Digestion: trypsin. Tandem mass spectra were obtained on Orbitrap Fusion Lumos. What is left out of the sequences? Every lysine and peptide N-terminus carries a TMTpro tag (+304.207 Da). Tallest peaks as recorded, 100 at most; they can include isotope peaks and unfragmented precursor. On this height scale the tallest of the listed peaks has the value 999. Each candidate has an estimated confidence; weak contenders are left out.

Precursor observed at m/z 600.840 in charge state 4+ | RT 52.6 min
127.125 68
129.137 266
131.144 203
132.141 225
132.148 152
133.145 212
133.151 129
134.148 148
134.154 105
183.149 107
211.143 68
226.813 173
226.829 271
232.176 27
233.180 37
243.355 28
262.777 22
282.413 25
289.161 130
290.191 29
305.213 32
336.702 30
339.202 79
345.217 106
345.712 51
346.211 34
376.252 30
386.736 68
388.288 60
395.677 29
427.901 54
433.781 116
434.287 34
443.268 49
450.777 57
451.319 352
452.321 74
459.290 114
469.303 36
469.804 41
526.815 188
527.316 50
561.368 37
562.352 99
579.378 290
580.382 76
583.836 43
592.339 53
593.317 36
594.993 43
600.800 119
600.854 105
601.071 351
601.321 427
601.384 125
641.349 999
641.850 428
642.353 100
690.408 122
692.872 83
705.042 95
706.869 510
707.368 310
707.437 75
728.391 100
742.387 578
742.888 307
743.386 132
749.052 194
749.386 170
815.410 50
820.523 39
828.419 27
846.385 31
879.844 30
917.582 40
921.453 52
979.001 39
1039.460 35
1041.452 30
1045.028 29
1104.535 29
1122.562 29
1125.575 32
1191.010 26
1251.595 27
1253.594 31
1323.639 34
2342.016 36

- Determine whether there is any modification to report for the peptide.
  None.

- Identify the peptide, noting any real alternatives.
  EKADNDMAPLQQK
Confidence: 0.99

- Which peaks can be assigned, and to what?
  127.13  tag reporter
129.14  tag reporter
131.14  tag reporter
132.14  tag reporter
132.15  tag reporter
133.15  tag reporter
133.15  tag reporter
134.15  tag reporter
134.15  tag reporter
183.15  internal PL-CO
211.14  internal PL
290.19  y2^2
305.21  whole tag
339.20  internal PLQ
345.71  y3-NH3^2
346.21  y3-NH3^2+i
433.78  b2^2
434.29  b2^2+i
450.78  y5-NH3^2
451.32  y1
452.32  y1+i
459.29  y5^2
469.30  b3^2
469.80  b3^2+i
526.82  b4^2
527.32  b4^2+i
561.37  y2-H2O
562.35  y2-NH3
579.38  y2
580.38  y2+i
583.84  b5^2
641.35  b6^2
641.85  b6^2+i
642.35  b6^2+2i
690.41  y3-NH3
706.87  b7^2
707.37  b7^2+i
707.44  y3
742.39  b8^2
742.89  b8^2+i
743.39  b8^2+2i
820.52  y4

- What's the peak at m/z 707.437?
  The ion at m/z 707.437 is y3, corresponding to the last 3 residues (QQK), charge 1+.

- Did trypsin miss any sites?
  Total missed: 1 (after K2).